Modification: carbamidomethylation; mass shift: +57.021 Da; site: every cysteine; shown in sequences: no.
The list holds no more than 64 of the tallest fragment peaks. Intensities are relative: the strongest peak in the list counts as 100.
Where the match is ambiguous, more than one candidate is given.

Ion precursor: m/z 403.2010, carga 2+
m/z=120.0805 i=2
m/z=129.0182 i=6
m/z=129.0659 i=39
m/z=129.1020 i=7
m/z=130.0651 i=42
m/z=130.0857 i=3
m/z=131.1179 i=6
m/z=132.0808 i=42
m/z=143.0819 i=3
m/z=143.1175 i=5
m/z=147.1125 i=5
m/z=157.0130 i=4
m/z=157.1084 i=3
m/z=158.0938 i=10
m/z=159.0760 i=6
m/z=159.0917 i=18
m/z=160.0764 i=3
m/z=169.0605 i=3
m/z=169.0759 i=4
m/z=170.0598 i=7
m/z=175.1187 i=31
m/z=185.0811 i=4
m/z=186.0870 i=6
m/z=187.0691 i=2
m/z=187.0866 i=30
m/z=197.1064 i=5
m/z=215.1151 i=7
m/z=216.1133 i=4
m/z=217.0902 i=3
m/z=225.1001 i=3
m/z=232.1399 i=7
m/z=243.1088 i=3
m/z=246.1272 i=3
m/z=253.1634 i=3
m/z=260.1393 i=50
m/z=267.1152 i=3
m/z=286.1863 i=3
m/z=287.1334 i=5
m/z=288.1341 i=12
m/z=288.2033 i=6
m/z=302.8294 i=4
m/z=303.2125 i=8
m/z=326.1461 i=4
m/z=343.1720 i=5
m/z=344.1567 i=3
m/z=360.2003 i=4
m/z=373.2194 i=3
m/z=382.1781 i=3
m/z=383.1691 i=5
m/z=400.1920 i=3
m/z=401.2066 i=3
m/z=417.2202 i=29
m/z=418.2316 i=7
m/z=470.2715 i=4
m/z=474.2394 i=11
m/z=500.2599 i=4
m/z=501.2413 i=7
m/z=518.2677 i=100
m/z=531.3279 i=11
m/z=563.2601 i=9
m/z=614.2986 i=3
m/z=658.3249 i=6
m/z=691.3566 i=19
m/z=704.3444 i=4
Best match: TWTGQGR
Reliability: very high, 99%
Modified residues: none
Formula: C34H52N12O11
Error: -0.5 ppm
Explained intensity: 47%
Cleavages seen: 6 of 6
Source protein: DNA-binding protein (hns, B4EXS1)
Location: 107-113
Organism: Proteus mirabilis
Precursor neutral mass: 804.387 Da
Labelled peaks: 175.1187 y1 +R, 232.1399 y2 +G, 360.2003 y3 +Q, 417.2202 y4 +G, 518.2677 y5 +T, 704.3444 y6 +W, 288.1341 b2 +TW, 157.1084 y1-H2O, 158.0938 y1-NH3, 215.1151 y2-NH3, 343.1720 y3-NH3, 400.1920 y4-NH3, 500.2599 y5-H2O, 501.2413 y5-NH3, 260.1393 a2, 159.0760 internal-TG, 186.0870 internal-GQ, 243.1088 internal-GQG, 287.1334 internal-TGQ, 344.1567 internal-TGQG, 159.0917 immonium W

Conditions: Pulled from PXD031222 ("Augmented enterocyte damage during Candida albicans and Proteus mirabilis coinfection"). Species listed for the study: Candida albicans and Proteus mirabilis HI4320. The sample: strain: HI4320; medium: KBM cell culture medium; treatment: none (unconditioned medium); time: 5 h. The proteins underwent trypsin digestion. The instrument used was Q Exactive HF.